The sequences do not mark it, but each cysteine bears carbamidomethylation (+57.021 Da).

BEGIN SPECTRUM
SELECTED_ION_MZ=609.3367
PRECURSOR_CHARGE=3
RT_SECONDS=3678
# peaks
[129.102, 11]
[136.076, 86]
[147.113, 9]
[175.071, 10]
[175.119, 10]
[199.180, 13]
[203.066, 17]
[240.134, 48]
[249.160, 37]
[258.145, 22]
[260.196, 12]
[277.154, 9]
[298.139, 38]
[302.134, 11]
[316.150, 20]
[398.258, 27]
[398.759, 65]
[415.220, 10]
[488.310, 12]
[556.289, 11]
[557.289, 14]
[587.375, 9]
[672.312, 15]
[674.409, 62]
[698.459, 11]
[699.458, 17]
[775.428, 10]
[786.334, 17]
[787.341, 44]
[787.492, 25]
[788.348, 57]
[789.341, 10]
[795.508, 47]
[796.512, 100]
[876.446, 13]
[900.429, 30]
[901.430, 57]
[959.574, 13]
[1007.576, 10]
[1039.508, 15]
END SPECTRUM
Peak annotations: y1 (147.113) | y2 (260.196) | y4 (488.310) | y5 (587.375) | y6 (674.409) | y7 (787.492) | y9 (1007.576) | y14 2+ (775.428) | b2 (277.154) | b8 (876.446) | b9 (1039.508) | y1-H2O (129.102) | a2 (249.160) | int(SVD) (302.134) | int(ISVD) (415.220) | imm Y (136.076)
Matches:
#1 LYDKEGLGYISVDLLK (confident, 99%)
Modifications: none
Chemical formula: C85H136N18O26
Error: +0.5 ppm
Intensity explained: 32%
Backbone bonds with an ion: 9 of 15
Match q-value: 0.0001
Protein match: EF-hand domain-containing protein (PSYICH_LOCUS10773, A0A9P0D503)
Position in protein: 111-126
Organism: Psylliodes chrysocephalus
Neutral mass: 1824.988 Da
Residues the ladder does not order: L1-Y2, D3-L7, D13-L14

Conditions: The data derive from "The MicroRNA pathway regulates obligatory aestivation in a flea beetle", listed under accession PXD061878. This one is from Psylliodes chrysocephalus. Recorded for this sample: material: whole body, adult females (pool of 4). Digestion of the proteins employed trypsin. MS instrument: Q Exactive | fragmentation: HCD.